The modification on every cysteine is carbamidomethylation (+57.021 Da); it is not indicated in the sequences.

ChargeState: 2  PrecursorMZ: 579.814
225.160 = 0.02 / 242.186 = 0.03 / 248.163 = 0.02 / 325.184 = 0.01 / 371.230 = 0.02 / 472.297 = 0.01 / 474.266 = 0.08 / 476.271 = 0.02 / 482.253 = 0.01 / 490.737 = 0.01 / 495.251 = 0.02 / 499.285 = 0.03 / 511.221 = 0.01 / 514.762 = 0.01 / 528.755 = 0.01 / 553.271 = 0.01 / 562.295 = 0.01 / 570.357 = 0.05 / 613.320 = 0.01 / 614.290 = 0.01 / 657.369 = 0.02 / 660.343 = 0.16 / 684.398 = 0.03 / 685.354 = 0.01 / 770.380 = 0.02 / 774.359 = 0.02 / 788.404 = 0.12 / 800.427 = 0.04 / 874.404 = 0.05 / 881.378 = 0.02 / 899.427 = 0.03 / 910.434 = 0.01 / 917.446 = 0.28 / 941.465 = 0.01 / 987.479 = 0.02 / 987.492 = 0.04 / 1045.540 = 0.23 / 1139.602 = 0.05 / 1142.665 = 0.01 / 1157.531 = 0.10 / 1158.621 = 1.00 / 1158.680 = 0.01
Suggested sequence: LKEQWGIER 99%
Formula: C52H83N15O15
Matched intensity: 76%
Bond coverage: 5 of 8
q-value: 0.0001
Observed mass: 1157.613 Da
Order not shown by the fragments: G6-R9
Assignments:
225.160 = 0.02 b2-NH3 / 242.186 = 0.03 b2 / 248.163 = 0.02 unknown / 325.184 = 0.01 unknown / 371.230 = 0.02 b3 / 472.297 = 0.01 unknown / 474.266 = 0.08 y4 / 476.271 = 0.02 unknown / 482.253 = 0.01 b4-NH3 / 490.737 = 0.01 unknown / 495.251 = 0.02 unknown / 499.285 = 0.03 b4 / 511.221 = 0.01 unknown / 514.762 = 0.01 y8-NH3^2 / 528.755 = 0.01 unknown / 553.271 = 0.01 unknown / 562.295 = 0.01 unknown / 570.357 = 0.05 unknown / 613.320 = 0.01 unknown / 614.290 = 0.01 unknown / 657.369 = 0.02 a5 / 660.343 = 0.16 y5 / 684.398 = 0.03 unknown / 685.354 = 0.01 b5 / 770.380 = 0.02 y6-H2O / 774.359 = 0.02 unknown / 788.404 = 0.12 y6 / 800.427 = 0.04 unknown / 874.404 = 0.05 unknown / 881.378 = 0.02 unknown / 899.427 = 0.03 y7-H2O / 910.434 = 0.01 unknown / 917.446 = 0.28 y7 / 941.465 = 0.01 unknown / 987.479 = 0.02 unknown / 987.492 = 0.04 unknown / 1045.540 = 0.23 y8 / 1139.602 = 0.05 unknown / 1142.665 = 0.01 unknown / 1157.531 = 0.10 unknown / 1158.621 = 1.00 prec / 1158.680 = 0.01 unknown

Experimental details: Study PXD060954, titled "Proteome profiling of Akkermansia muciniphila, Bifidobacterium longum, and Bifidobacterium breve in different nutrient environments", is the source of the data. Species of origin: Akkermansia muciniphila ATCC BAA-835. Recorded for this sample: strain: ATCC BAA-835; treatment: monoculture; medium: BHI base medium; material: cell pellet; time: 24 h. Protein digestion was performed with trypsin. The peptides were measured on timsTOF Pro.